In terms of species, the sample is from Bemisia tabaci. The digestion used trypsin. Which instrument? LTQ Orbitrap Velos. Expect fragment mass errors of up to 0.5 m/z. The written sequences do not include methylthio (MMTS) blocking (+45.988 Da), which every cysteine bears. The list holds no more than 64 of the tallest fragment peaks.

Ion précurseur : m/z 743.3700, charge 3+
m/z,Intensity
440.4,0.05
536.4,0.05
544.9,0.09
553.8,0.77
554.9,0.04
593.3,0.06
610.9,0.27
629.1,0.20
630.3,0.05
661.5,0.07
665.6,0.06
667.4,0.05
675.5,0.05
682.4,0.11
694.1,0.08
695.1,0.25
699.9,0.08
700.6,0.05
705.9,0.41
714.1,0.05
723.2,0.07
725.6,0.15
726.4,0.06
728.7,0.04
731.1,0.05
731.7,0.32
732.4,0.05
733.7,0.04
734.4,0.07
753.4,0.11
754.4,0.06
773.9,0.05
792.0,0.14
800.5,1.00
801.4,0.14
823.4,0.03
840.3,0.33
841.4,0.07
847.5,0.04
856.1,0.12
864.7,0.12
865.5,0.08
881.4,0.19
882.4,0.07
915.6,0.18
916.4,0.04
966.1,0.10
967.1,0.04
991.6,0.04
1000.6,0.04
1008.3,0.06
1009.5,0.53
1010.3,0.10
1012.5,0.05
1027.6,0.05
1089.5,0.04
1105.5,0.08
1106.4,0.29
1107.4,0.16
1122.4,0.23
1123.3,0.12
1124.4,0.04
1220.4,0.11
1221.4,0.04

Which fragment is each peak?
682.4 (y5), 753.4 (y6), 881.4 (y7), 1106.4 (y9), 553.8 (y9++), 1220.4 (y10), 695.1 (y12++), 800.5 (y14++), 864.7 (y15++), 915.6 (y16++), 966.1 (y17++), 705.9 (y19+++), 629.1 (b6), 840.3 (b8), 1008.3 (b10), 1122.4 (b11), 773.9 (b15++), 1027.6 (b19++), 610.9 (y10++ or y16+++), 1009.5 (y8 or y18++), 630.3 (b6 isotope), 754.4 (y6 isotope), 841.4 (b8 isotope), 882.4 (y7 isotope), 1107.4 (y9 isotope), 1123.3 (b11 isotope), 1221.4 (y10 isotope)

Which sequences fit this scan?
{"LPSTTEPNPANPQQAELQHR": 0.99}

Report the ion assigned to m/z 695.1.
The signal at m/z 695.1 is annotated y12++: the last 12 residues (PANPQQAELQHR), charge 2+.

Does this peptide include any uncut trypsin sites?
No missed cleavages.

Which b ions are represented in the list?
b6, b8, b10, b11, b15 and b19.